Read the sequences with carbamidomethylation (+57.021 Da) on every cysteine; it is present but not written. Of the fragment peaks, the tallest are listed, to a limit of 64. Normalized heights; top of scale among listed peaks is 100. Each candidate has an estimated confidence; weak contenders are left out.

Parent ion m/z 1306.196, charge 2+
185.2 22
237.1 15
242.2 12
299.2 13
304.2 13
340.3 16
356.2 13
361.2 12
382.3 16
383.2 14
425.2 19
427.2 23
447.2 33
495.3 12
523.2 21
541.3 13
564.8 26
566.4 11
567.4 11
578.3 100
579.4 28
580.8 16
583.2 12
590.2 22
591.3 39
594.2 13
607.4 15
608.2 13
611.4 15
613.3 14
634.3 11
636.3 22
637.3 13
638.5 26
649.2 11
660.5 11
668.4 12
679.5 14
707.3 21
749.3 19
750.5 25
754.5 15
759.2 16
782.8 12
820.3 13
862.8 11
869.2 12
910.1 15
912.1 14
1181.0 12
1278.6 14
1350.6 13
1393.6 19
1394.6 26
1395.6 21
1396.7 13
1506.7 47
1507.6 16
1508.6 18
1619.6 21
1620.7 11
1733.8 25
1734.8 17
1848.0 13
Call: ALLQNPEILILDEATSALDTVSER (90%)
Mods: none; Formula: C113H191N29O41; From protein: ABC transporter related (Tery_3782, Q10Y45); Observed mass: 2610.377 Da; Residues whose order the peaks leave open: A1-L2, L3-P6, E7-L9, E13-D19, T20-S22, E23-R24
Fragment assignments: 304.2: y2 +ER, 591.3: y5 +TVS, 1278.6: y12, 1393.6: y13 +D, 1506.7: y14 +L, 1619.6: y15 +I, 185.2: b2 +AL, 637.3: b6, 523.2: b5-17, 749.3: b7-17, 1507.6: y14 isotope, 1620.7: y15 isotope

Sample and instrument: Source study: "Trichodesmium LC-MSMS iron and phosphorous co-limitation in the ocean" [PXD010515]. In terms of species, the sample is from Trichodesmium erythraeum IMS101. Recorded for this sample: strain: IMS101. The protease here was trypsin. These spectra were measured on Orbitrap Fusion. Fragment masses are of low resolution, good to about 0.5 m/z.